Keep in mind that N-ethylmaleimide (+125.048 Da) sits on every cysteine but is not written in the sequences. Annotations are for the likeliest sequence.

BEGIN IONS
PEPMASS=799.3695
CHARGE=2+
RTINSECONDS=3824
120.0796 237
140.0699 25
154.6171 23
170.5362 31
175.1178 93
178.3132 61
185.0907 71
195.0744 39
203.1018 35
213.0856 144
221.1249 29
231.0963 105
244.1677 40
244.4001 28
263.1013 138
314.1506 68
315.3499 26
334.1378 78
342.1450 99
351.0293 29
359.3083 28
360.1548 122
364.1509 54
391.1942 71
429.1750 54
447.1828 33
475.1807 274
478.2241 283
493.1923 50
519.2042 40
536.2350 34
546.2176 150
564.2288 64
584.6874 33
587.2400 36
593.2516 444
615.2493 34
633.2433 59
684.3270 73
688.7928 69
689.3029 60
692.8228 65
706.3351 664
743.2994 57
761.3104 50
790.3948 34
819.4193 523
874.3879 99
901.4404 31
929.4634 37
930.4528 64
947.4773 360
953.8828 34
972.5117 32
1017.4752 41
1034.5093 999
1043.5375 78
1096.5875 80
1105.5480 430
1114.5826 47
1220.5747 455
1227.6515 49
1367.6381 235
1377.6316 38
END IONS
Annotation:
175.1178	y(1)
391.1942	y(3)
478.2241	y(4)
593.2516	y(5)
706.3351	y(6)
819.4193	y(7)
947.4773	y(8)
1034.5093	y(9)
1105.5480	y(10)
1220.5747	y(11)
1367.6381	y(12)
684.3270	y(12) 2+
231.0963	b(2)
493.1923	b(4)
564.2288	b(5)
689.3029	y(6)-NH3
929.4634	y(8)-H2O
930.4528	y(8)-NH3
1017.4752	y(9)-NH3
213.0856	b(2)-H2O
360.1548	b(3)-H2O
475.1807	b(4)-H2O
546.2176	b(5)-H2O
761.3104	b(7)-H2O
874.3879	b(8)-H2O
203.1018	a(2)
536.2350	a(5)
263.1013	int FD
334.1378	int FDA
364.1509	int TFD
120.0796	immonium F
Candidate peptides:
- ETFDASQLLDSSER (99%)
Elemental formula: C66H104N18O28; Theoretical neutral mass: 1596.7267 Da; Bonds covered: 11 of 13; From protein: glutamate-5-semialdehyde dehydrogenase (FGENESH: predicted gene_8.504, A0A0K3CIN0); Position in protein: 19-32; Protein's organism: Rhodotorula toruloides; Measured neutral mass: 1596.724 Da; Order not fixed by the main ion series: E1-T2, S12-E13

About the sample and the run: Species listed for the study: Yarrowia lipolytica and Rhodotorula toruloides. Sample details: strain: IFO0880; material: cells; method: label-free data-dependent acquisition, Orbitrap Fusion Lumos. The protease here was trypsin. The fragmentation method was HCD.